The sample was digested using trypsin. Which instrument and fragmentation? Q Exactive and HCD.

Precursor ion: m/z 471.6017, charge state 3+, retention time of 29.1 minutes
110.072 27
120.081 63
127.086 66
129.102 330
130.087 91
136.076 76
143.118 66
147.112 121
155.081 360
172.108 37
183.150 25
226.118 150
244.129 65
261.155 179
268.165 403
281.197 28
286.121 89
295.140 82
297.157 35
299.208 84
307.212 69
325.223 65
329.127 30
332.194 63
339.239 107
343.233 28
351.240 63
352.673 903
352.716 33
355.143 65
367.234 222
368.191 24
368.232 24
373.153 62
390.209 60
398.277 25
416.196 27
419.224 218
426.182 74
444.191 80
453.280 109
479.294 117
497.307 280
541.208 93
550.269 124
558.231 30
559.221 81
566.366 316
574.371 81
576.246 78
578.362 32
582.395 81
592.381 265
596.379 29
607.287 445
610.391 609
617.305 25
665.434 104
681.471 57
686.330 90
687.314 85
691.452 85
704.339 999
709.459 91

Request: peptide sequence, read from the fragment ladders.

Taking the precursor at m/z 471.6017 with its charge of 3+, we get a neutral mass of 1411.783 Da.

From the C-terminus, the y series, with water plus one proton (19.018) as its origin:
y1 147.112: +128.094 = K
y2 261.155: +114.043 = N
y3 332.194: +71.039 = A
y4 419.224: +87.030 = S
y5 550.269: +131.045 = M
y6 607.287: +57.018 = G
y7 704.339: +97.052 = P
Step from the last y ion to MH+: 708.45 = an unread stretch

b ions, from the N-terminus, starting at a proton (1.007):
b ion 343.233: +342.226 = an unread stretch
b ion 497.307: +154.074 = possibly G + P (order not shown)
b ion 610.391: +113.084 = L/I
b ion 709.459: +99.068 = V

These steps get as far as [gap 342.226][gap 154.074]LVPGMSANK, leaving the gaps open. Read L as L or I.

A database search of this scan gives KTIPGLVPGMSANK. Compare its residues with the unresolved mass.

342.226 = KTI (calculated 342.227)
154.074 = PG (calculated 154.074)
Its calculated mass is 1411.786 Da, and the precursor gives 1411.783.

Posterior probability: 99%
What each peak is: 147.112 (y1); 261.155 (y2); 332.194 (y3); 419.224 (y4); 550.269 (y5); 607.287 (y6); 704.339 (y7); 352.673 (y7++); 343.233 (b3); 497.307 (b5); 610.391 (b6); 709.459 (b7); 129.102 (y1-H2O); 130.087 (y1-NH3); 244.129 (y2-NH3); 295.140 (y6-H2O++); 686.330 (y7-H2O); 687.314 (y7-NH3); 325.223 (b3-H2O); 479.294 (b5-H2O); 592.381 (b6-H2O); 691.452 (b7-H2O); 582.395 (a6); 127.086 (int(PG-CO)); 155.081 (int(PG)); 268.165 (int(IPG)); 286.121 (int(PGM)); 367.234 (int(PGLV)); 373.153 (int(PGMS)); 444.191 (int(PGMSA)); 558.231 (int(PGMSAN))